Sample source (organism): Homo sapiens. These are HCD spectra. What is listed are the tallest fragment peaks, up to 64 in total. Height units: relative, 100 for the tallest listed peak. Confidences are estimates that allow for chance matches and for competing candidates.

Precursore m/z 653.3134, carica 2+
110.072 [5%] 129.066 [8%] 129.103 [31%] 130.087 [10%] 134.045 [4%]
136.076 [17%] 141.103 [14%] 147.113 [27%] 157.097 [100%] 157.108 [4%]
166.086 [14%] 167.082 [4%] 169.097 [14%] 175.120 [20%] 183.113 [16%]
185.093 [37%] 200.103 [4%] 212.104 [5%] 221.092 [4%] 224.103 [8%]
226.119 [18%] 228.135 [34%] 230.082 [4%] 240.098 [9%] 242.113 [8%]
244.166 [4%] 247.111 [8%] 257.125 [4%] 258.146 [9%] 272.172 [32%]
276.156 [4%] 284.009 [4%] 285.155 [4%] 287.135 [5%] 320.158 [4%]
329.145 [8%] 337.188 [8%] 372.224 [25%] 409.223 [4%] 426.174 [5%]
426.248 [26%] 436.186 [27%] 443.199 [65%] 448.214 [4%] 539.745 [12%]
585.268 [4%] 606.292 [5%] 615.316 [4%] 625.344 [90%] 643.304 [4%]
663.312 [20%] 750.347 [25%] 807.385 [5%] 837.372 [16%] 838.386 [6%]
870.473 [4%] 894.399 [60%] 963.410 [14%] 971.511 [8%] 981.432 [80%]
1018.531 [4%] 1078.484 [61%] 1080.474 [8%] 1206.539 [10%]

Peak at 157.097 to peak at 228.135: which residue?
Difference 71.038, in line with alanine (A) (residue mass 71.037).

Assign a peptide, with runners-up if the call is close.
VGAPSGSSGGIC[Carbamidomethyl]EK 0.99

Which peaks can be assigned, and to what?
147.113 (y1), 276.156 (y2), 436.186 (y3), 606.292 (y5), 663.312 (y6), 750.347 (y7), 837.372 (y8), 894.399 (y9), 981.432 (y10), 1078.484 (y11), 539.745 (y11²⁺), 1206.539 (y13), 157.097 (b2), 228.135 (b3), 643.304 (b8), 130.087 (y1-NH3), 258.146 (y2-H2O), 129.103 (a2), 129.066 (int. GA), 141.103 (int. AP-CO), 167.082 (int. PS-H2O), 169.097 (int. AP), 185.093 (int. PS), 224.103 (int. PSG-H2O), 226.119 (int. GAP), 242.113 (int. PSG), 329.145 (int. PSGS)